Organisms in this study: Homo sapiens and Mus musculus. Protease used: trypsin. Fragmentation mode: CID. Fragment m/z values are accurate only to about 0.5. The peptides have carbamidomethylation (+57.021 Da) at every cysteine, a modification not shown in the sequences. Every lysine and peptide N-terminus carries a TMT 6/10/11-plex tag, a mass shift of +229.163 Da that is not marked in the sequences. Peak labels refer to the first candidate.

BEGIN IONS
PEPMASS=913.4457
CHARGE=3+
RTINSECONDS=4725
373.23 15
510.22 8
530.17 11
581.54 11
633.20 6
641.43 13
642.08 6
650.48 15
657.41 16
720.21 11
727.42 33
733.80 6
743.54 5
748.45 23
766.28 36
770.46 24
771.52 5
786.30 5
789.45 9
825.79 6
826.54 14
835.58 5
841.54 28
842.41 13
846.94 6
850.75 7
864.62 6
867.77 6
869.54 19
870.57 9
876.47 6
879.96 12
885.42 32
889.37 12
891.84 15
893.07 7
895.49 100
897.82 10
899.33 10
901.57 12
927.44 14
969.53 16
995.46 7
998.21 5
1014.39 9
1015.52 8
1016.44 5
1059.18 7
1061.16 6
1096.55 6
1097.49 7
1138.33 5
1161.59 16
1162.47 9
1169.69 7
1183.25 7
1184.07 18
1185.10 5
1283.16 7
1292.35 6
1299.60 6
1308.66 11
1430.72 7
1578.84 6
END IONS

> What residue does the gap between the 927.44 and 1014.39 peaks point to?
The match is serine (S): gap 86.95, residue mass 87.03.

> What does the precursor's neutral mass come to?
2737.315 Da [(m/z − 1.00728) × 3].

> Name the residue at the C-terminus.
R = arginine.

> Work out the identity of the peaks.
373.23 [y3] | 510.22 [y4] | 727.42 [y6] | 927.44 [y8] | 1014.39 [y9] | 1161.59 [y10] | 581.54 [y10²⁺] | 1308.66 [y11] | 720.21 [y12²⁺] | 885.42 [y15²⁺] | 657.41 [b4] | 770.46 [b5] | 841.54 [b6] | 969.53 [b7] | 1299.60 [b10] | 650.48 [b10²⁺] | 1430.72 [b11] | 789.45 [b12²⁺] | 876.47 [y15-H2O²⁺] | 1096.55 [y19-H2O²⁺] | 826.54 [y7 or y14-NH3²⁺] | 771.52 [b5 iso1] | 842.41 [b6 iso1] | 1162.47 [y10 iso1]

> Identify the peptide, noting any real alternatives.
DALQLAQTNDMFFSTVGCHPTR
Match confidence: 99%
Next best: -

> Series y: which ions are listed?
y3, y4, y6, y8, y9, y10, y11, y12 and y15.

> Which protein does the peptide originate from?
Deoxyribonuclease TATDN1 (Tatdn1, Q6P8M1, Mus musculus), residues 59 to 80.